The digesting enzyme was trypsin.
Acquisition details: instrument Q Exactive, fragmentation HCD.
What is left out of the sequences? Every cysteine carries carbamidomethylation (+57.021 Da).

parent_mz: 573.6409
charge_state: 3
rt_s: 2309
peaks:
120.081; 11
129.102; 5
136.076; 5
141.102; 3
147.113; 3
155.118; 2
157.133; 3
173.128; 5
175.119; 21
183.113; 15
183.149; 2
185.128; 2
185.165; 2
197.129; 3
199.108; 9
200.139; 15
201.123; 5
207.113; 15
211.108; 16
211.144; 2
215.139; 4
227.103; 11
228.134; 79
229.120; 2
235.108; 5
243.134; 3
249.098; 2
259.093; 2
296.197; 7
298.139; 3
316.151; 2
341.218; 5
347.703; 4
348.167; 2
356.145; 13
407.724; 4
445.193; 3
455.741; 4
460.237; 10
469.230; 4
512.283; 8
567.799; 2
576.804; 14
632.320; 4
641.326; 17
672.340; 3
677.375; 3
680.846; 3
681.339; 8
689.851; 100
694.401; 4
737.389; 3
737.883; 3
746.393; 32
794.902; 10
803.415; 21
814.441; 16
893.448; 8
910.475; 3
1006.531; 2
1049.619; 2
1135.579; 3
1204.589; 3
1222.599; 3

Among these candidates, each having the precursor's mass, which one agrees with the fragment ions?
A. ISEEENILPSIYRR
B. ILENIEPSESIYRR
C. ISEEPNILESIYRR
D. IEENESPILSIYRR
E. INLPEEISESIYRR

INLPEEISESIYRR, option E.

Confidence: 0.99
Fragment matches:
136.076 → imm Y
173.128 → int IS-CO
175.119 → y1
183.113 → int IS-H2O
183.149 → int LP-CO
199.108 → int PE-CO
200.139 → a2
201.123 → int IS
211.108 → b2-NH3
211.144 → int LP
215.139 → int EI-CO
227.103 → int PE
228.134 → b2
243.134 → int EI
259.093 → int EE
341.218 → b3
347.703 → y5++
356.145 → int PEE
455.741 → y7++
460.237 → y11+++
469.230 → int LPEE
512.283 → y8++
567.799 → y9-H2O++
576.804 → y9++
632.320 → y10-H2O++
641.326 → y10++
677.375 → y5-NH3
680.846 → y11-H2O++
681.339 → y11-NH3++
689.851 → y11++
694.401 → y5
737.389 → y12-H2O++
737.883 → y12-NH3++
746.393 → y12++
794.902 → y13-NH3++
803.415 → y13++
893.448 → y7-NH3
910.475 → y7
1006.531 → y8-NH3
1135.579 → y9-NH3